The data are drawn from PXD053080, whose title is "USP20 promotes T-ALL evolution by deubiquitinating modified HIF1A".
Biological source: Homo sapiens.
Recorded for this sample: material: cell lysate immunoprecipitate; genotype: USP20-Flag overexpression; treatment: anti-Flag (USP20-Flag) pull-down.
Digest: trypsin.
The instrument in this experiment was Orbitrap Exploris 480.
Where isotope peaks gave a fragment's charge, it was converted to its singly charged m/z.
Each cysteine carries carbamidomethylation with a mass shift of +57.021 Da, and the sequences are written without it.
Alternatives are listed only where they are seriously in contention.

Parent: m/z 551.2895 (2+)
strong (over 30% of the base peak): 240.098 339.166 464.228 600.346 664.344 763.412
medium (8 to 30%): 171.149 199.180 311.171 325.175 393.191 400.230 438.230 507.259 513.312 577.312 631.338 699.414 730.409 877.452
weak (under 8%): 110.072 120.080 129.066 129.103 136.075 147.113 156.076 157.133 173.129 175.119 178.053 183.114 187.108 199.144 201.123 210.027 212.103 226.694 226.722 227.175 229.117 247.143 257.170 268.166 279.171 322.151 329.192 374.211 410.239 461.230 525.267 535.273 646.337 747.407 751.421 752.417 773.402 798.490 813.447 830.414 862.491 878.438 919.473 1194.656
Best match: [-17.0265]-QQVVSLAAM[+15.9949]R
Match confidence: confident
PTMs: cyclisation to pyroglutamate on the N-terminus and oxidation on M9
Elemental formula: C46H80N14O15S
Monoisotopic mass: 1100.5648 Da
Error: -0.3 ppm
Cleavages seen: 8 of 9
Stretches of unproven order: Q1-Q2
Assignments: internal VV-CO = 171.149; internal SL-CO = 173.129; y1 = 175.119; internal SL-H2O = 183.114; internal VS = 187.108; internal VV = 199.144; internal SL = 201.123; a2 = 212.103; b2 = 240.098; a3 = 311.171; y2 = 322.151; y3-CH4SO = 329.192; b3 = 339.166; y3 = 393.191; y4-CH4SO = 400.230; a4 = 410.239; b4 = 438.230; y4 = 464.228; b5-H2O = 507.259; y5-CH4SO = 513.312; b5 = 525.267; y5 = 577.312; y6-CH4SO = 600.346; y6-H2O = 646.337; y6 = 664.344; y7-CH4SO = 699.414; y7 = 763.412